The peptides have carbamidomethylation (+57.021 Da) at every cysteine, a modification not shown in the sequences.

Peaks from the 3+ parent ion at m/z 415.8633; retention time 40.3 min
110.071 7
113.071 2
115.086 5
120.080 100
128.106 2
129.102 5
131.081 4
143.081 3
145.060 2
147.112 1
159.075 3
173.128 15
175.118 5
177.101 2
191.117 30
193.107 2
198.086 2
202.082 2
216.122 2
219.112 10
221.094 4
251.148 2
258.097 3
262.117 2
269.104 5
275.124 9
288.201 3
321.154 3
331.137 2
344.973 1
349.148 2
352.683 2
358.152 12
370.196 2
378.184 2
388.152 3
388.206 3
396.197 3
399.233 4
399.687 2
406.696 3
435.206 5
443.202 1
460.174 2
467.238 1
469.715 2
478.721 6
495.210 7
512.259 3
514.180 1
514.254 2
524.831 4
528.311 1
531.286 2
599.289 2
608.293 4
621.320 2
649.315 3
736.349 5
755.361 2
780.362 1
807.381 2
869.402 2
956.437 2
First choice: FAASGGFLHHMA
Reliability: 0.99
Modifications: none
Chemical formula: C57H80N16O14S
Monoisotopic mass: 1244.5761 Da
Intensity explained: 72%
Protein match: Polymerase delta-interacting protein 3 (POLDIP3, Q9BY77)
Protein positions: 201-212
Species: Homo sapiens
Precursor neutral mass: 1244.568 Da
Peak identities: Imm-H 110.071, int AA-CO 115.086, Imm-F 120.080, int AS-CO 131.081, int AA 143.081, int SG 145.060, int AS 159.075, a2 191.117, int SGG 202.082, b2 219.112, y2 221.094, int LH 251.148, int GGF 262.117, int HM 269.104, int HH 275.124, int SGGF 349.148, y3 358.152, y6++ 378.184, int LHH 388.206, y7++ 406.696, y8++ 435.206, y9-H2O++ 469.715, y9++ 478.721, y4 495.210, y5 608.293, y6 755.361, y8 869.402, y9 956.437

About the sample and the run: Derived from Homo sapiens. Fragmented by HCD.